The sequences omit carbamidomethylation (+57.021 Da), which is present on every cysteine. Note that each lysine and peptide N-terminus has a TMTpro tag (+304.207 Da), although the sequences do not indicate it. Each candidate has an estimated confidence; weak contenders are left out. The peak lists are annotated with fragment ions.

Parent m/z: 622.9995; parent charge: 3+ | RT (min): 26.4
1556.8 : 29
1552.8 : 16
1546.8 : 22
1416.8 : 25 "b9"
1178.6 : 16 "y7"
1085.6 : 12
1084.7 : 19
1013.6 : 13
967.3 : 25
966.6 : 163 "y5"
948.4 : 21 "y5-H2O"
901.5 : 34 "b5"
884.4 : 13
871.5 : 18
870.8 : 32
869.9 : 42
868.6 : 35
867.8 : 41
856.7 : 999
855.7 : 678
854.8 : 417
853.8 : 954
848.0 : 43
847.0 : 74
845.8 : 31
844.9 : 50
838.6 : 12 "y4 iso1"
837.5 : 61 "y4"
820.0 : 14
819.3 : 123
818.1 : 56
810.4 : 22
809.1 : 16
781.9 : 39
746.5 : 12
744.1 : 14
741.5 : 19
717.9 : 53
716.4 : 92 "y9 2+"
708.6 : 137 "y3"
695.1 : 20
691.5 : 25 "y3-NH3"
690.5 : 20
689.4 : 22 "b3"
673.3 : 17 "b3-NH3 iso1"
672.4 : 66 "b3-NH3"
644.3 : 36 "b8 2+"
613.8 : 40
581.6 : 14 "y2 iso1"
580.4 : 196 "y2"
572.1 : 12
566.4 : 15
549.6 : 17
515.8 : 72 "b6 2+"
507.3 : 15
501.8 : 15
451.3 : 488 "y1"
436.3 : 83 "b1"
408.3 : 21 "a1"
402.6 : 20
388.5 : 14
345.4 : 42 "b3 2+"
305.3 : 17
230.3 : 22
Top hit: MPRPDEEQEK - confident, 99%
Modified residues: only the fixed ones | Calculated mass: 1865.9802 Da | Bond coverage: 7 of 9 | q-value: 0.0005 | Observed mass: 1865.977 Da | Order not fixed by the main ion series: P2-R3, P4-D5

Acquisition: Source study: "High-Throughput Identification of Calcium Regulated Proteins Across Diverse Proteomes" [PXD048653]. The origin of the sample is Homo sapiens. Conditions of this sample: strain: HEK293T; material: cell lysate, soluble fraction after heating; treatment: thermal gradient 42-62 °C (PISA); fraction: 2. Protease: trypsin. The fragmentation method was CID, and the measurements were made on Orbitrap Eclipse. Fragment tolerance: 0.5 m/z.